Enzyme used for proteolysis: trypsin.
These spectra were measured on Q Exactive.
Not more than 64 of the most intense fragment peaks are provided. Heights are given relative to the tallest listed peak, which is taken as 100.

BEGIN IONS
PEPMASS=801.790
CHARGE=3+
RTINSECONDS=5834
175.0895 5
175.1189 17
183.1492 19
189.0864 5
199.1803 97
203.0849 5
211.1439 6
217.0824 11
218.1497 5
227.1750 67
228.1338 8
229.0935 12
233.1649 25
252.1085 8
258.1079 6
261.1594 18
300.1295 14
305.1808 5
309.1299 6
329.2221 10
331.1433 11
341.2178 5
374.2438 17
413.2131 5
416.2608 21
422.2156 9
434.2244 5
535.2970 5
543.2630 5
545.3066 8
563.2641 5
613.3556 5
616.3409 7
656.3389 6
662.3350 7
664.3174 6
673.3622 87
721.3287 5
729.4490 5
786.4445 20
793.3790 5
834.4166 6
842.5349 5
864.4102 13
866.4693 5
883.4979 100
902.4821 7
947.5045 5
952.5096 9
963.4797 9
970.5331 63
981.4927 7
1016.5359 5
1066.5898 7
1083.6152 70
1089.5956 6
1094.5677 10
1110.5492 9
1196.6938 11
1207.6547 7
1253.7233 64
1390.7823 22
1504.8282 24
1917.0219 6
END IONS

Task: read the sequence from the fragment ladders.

The precursor has m/z 801.790 and charge 3+, which gives a neutral mass of 2402.348 Da.

y ladder (C-terminus first), start = water + proton (19.018):
y1 175.1189: +156.1011 = R
y3 416.2608: +241.1419 = a gap that could be L/I + Q
y4 545.3066: +129.0458 = E
y5 616.3409: +71.0343 = A
y6 673.3622: +57.0213 = G
y8 883.4979: +210.1357 = a gap that could be L/I + P
y9 970.5331: +87.0352 = S
y10 1083.6152: +113.0821 = L/I
y11 1196.6938: +113.0786 = L/I
y12 1253.7233: +57.0295 = G
y13 1390.7823: +137.0590 = H
y14 1504.8282: +114.0459 = N
y 1917.0219: +412.1937 = unidentified residues
Taking the last y ion from MH+ leaves 486.33 = unidentified residues

b ladder, starting at 1.007 for a proton, read from the N-terminus:
b2 227.1750: +226.1677 = perhaps L/I + L/I
b3 374.2438: +147.0688 = F
b 786.4445: +412.2007 = unidentified residues
b 1207.6547: +421.2102 = unidentified residues

Across the two ladders, b 374.2438 to the complement of y 1917.0219: 113.10 = L/I
Across the two ladders, b 786.4445 to the complement of y 1917.0219: 299.10 = unidentified residues
Across the two ladders, b 786.4445 to the complement of y 1504.8282: 113.09 = L/I

These steps get as far as [226.1677 Da]FL[299.10 Da]LNHGLLS[210.1357 Da]GAE[241.1419 Da]R, leaving the gaps open. Read L as L or I.

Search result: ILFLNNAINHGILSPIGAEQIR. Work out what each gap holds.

IL weighs 226.168, for the gap of 226.1677.
NNA weighs 299.123, for the gap of 299.10.
PI weighs 210.137, for the gap of 210.1357.
QI weighs 241.143, for the gap of 241.1419.
Its calculated mass is 2402.343 Da, and the precursor gives 2402.348.

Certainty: 99%
Fragment ions: {"y8": 883.4979, "a2": 199.1803, "y6": 673.3622, "y10": 1083.6152, "b2": 227.1750, "y12": 1253.7233, "y9": 970.5331, "int(LF-28)": 233.1649, "y14": 1504.8282, "y13": 1390.7823, "y3": 416.2608, "b7": 786.4445, "int(PI-28)": 183.1492, "int(LF)": 261.1594, "y1": 175.1189, "b3": 374.2438, "int(NNA)": 300.1295, "int(NN)": 229.0935, "y11": 1196.6938, "y9-18": 952.5096, "int(INHG)": 422.2156, "y4": 545.3066, "int(LN)": 228.1338, "int(NH)": 252.1085, "y10-17": 1066.5898, "y5": 616.3409, "b11": 1207.6547, "int(EQ)": 258.1079, "y6-17": 656.3389, "y18": 1917.0219, "int(NHG)": 309.1299, "int(PI)": 211.1439, "y8-17": 866.4693, "int(LNNA)": 413.2131}
Likely co-fragmented peptide: MAQYFVAMVEEASK, 2+, precursor 802.38. Ions: b2 203.0849, y3 305.1808, b3 331.1433, y4 434.2244, y5 563.2641, y6 662.3350, y7 793.3790, y8 864.4102, y9 963.4797, y10 1110.5492